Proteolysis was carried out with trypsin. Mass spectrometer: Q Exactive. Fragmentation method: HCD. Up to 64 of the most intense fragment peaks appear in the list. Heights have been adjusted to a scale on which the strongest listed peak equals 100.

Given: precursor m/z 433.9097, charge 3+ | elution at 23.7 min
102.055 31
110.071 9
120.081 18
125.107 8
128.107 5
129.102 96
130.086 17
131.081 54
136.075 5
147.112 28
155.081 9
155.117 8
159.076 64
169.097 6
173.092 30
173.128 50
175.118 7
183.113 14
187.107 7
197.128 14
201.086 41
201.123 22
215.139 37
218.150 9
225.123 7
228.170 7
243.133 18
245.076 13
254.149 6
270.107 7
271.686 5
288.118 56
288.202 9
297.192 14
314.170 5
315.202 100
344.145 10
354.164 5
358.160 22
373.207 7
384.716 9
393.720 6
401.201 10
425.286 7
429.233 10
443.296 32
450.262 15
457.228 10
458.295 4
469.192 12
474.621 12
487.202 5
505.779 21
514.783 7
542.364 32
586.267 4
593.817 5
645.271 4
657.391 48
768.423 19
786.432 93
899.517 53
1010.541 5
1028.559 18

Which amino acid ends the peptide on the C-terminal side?
K (lysine).

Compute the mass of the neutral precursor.
1298.707 Da, found by subtracting 1.00728 from the m/z and multiplying the difference by 3.

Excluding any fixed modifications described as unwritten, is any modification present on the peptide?
No, none to report.

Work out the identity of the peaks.
147.112 is y1; 218.150 is y2; 315.202 is y3; 443.296 is y4; 542.364 is y5; 271.686 is y5++; 657.391 is y6; 786.432 is y7; 393.720 is y7++; 899.517 is y8; 450.262 is y8++; 1028.559 is y9; 514.783 is y9++; 593.817 is y11++; 201.123 is b2; 401.201 is b4; 129.102 is y1-H2O; 130.086 is y1-NH3; 297.192 is y3-H2O; 425.286 is y4-H2O; 768.423 is y7-H2O; 384.716 is y7-H2O++; 1010.541 is y9-H2O; 505.779 is y9-H2O++; 183.113 is b2-H2O; 254.149 is b3-H2O; 173.128 is a2; 373.207 is a4; 131.081 is SA-CO internal; 159.076 is SA internal; 169.097 is PA internal; 173.092 is AE-CO internal; 201.086 is AE internal; 215.139 is EI-CO internal; 225.123 is EI-H2O internal; 228.170 is VK internal; 243.133 is EI internal; 245.076 is ED internal; 270.107 is SAE-H2O internal; 288.118 is SAE internal; 314.170 is AEI internal; 344.145 is EDV internal; 358.160 is IED internal; 457.228 is IEDV internal; 487.202 is EIED internal; 102.055 is E immonium

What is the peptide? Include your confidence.
#1 LSAEIEDVKPAK, probability 99%

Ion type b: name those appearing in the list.
b2 and b4.

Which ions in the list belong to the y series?
y1, y2, y3, y4, y5, y6, y7, y8, y9 and y11.

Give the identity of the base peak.
Ion: y3. m/z: 315.202. Corresponds to the last 3 residues (PAK), charge 1+.